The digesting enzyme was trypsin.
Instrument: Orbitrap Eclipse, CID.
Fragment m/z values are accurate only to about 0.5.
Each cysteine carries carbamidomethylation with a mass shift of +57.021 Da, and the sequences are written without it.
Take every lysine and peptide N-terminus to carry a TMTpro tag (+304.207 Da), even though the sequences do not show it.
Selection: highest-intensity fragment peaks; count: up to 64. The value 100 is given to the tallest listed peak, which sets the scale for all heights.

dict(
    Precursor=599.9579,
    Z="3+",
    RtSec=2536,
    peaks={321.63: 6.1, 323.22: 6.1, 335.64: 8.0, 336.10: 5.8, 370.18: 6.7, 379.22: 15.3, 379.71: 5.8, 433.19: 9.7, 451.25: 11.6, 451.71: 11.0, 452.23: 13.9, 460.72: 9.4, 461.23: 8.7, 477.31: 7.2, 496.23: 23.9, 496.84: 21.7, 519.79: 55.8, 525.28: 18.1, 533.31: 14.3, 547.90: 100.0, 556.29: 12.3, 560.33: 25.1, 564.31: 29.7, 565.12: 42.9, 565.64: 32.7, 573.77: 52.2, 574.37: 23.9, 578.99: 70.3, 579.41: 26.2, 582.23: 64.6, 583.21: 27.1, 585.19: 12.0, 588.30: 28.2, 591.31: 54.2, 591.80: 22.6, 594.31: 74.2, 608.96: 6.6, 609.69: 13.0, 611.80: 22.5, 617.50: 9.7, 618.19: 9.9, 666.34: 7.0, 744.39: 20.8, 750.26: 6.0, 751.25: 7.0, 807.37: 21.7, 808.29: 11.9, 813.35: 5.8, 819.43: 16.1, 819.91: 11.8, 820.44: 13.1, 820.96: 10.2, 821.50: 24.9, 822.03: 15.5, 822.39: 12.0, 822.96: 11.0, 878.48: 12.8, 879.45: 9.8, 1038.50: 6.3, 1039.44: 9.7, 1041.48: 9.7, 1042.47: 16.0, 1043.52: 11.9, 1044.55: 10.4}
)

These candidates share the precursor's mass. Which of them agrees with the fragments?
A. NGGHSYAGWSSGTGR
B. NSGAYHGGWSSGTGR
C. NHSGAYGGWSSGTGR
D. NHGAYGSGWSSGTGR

Candidate A. Matched b and y ions: 13 for A, 9 for B, 8 for C and 7 for D.

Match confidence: almost certain, 99%
Fragment annotation: prec-H2O+++ (594.31); y(11)++ (565.12); y(6) (564.31); b(7)++ (496.23); y(8) (807.37); b(5)++ (379.22); b(3) (533.31); y(9) (878.48); y(8) 13C (808.29); b(9)++ (618.19); y(10) (1041.48); b(6)++ or y(14)+++ (460.72); b(4)++ (335.64); y(5) (477.31); b(9)-H2O++ (608.96); y(7) (750.26)